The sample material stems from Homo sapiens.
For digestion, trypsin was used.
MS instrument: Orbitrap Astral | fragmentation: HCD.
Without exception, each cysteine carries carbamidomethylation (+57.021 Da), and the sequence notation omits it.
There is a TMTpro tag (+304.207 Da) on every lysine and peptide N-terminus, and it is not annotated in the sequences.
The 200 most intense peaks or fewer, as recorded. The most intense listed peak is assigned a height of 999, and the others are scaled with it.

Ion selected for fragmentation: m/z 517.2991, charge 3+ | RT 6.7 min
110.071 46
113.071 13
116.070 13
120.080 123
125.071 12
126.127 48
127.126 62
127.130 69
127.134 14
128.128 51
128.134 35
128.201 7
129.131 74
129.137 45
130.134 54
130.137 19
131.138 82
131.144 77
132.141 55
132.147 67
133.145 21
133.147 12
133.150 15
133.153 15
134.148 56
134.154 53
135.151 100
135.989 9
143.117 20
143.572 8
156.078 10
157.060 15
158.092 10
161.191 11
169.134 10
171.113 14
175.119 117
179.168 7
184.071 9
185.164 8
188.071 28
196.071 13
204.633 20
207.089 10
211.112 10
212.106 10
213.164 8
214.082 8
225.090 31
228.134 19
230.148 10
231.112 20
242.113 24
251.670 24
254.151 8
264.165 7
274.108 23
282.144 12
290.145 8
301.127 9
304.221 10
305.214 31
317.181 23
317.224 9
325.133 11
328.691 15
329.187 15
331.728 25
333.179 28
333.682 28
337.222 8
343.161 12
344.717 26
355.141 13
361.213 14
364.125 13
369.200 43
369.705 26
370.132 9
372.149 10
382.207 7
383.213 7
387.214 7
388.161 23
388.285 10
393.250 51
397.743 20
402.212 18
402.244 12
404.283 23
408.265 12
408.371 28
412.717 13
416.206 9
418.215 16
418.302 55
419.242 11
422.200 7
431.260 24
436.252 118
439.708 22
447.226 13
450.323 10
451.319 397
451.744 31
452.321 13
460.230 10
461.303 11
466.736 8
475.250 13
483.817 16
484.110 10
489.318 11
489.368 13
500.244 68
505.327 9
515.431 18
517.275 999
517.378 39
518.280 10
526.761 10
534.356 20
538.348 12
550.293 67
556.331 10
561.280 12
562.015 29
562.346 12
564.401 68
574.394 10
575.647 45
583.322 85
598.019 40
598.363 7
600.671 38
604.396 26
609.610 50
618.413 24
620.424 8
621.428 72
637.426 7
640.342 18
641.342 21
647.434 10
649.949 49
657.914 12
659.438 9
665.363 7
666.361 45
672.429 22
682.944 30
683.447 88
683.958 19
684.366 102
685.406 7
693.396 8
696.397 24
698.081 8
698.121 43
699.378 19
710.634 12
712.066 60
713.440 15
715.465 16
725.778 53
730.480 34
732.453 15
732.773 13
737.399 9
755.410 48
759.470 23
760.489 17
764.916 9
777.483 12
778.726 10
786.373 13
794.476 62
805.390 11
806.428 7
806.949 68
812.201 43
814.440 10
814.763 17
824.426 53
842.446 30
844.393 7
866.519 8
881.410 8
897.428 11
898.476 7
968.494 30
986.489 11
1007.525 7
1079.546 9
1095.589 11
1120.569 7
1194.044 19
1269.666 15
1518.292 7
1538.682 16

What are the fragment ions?
120.080: Imm-F | 126.127: reporter | 127.126: reporter | 127.130: reporter | 127.134: reporter | 128.128: reporter | 128.134: reporter | 129.131: reporter | 129.137: reporter | 130.134: reporter | 130.137: reporter | 131.138: reporter | 131.144: reporter | 132.141: reporter | 132.147: reporter | 133.145: reporter | 133.147: reporter | 133.150: reporter | 133.153: reporter | 134.148: reporter | 134.154: reporter | 135.151: reporter | 305.214: cleaved tag | 408.265: a1 | 436.252: b1 | 451.319: y1 | 452.321: y1 isotope | 564.401: y2 | 583.322: b2 | 604.396: y3-NH3 | 621.428: y3 | 666.361: b3-H2O | 684.366: b3 | 737.399: b4-H2O | 755.410: b4 | 777.483: y5-H2O | 814.440: a5 | 824.426: b5-H2O | 842.446: b5 | 866.519: y6 | 968.494: b7-H2O | 986.489: b7

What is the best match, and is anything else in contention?
1) MFTASSGIK (confidence 99%)

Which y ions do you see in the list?
y1, y2, y3 and y6.